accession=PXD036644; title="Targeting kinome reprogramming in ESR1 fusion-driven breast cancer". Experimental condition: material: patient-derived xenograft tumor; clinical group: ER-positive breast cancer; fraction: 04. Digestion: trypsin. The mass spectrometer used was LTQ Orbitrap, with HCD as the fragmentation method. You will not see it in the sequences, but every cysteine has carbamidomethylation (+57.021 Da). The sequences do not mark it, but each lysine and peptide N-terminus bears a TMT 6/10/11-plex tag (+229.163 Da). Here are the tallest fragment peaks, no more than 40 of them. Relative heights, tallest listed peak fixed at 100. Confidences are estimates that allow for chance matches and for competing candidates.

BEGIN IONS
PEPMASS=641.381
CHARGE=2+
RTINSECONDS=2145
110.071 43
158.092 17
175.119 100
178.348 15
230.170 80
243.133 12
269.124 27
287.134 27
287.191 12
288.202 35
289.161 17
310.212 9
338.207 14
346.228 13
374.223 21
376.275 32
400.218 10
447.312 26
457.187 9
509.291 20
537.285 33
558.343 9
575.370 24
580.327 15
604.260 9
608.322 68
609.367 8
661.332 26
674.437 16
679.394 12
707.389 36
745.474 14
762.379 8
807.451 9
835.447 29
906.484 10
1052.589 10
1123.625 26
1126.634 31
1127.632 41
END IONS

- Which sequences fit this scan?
  GSYAVQAK
Confidence: 0.99

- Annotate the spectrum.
  230.170 cleaved tag, 287.191 b1, 346.228 a2, 374.223 b2, 376.275 y1, 447.312 y2, 509.291 a3, 537.285 b3, 558.343 y3-17, 575.370 y3, 580.327 a4, 608.322 b4, 674.437 y4, 679.394 a5, 707.389 b5, 745.474 y5, 807.451 a6, 835.447 b6, 906.484 b7

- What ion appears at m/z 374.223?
  The peak at m/z 374.223 comes from b2, that is, the first 2 residues (GS), charge 1+.

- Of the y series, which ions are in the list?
  y1, y2, y3, y4 and y5.